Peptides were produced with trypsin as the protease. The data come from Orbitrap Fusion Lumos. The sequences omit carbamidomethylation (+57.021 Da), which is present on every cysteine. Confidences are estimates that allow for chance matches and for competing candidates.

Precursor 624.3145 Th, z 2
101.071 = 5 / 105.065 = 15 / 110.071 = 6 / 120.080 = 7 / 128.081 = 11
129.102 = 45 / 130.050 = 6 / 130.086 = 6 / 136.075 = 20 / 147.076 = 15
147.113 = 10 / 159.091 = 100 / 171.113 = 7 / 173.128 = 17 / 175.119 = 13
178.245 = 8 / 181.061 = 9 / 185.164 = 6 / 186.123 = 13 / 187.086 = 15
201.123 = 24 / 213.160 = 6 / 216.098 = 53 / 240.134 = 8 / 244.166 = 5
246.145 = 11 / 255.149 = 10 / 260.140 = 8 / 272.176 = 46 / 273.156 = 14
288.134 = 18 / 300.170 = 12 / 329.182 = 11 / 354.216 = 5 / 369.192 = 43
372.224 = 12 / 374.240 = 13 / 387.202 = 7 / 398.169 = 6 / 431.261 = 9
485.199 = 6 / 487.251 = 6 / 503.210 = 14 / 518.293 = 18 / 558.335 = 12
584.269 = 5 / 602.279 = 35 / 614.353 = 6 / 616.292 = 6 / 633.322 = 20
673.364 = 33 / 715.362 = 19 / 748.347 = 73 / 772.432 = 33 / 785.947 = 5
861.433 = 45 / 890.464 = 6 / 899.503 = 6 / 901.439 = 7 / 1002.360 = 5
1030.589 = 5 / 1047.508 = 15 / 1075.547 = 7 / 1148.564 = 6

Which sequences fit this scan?
VTWIDDSGKVQ [near certain, 99%]

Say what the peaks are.
imm(Q) = 101.071, y1-NH3 = 130.050, y1 = 147.076, imm(W) = 159.091, a2 = 173.128, int(GK) = 186.123, b2 = 201.123, y2 = 246.145, int(TW-CO) = 260.140, int(WI-CO) = 272.176, int(SGK) = 273.156, int(TW) = 288.134, int(WI) = 300.170, b3-H2O = 369.192, int(SGKV) = 372.224, y3 = 374.240, b3 = 387.202, y4 = 431.261, y5 = 518.293, y6-NH3 = 616.292, y6 = 633.322, y7 = 748.347, y8 = 861.433, y9 = 1047.508, y10 = 1148.564

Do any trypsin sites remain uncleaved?
Total missed: 1 (after K9).

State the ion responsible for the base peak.
The ion at m/z 159.091 is imm(W), corresponding to the immonium ion of tryptophan.

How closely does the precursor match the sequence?
That is an error of -3.9 ppm, since the calculated m/z is 624.3170.

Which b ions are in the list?
b2 and b3.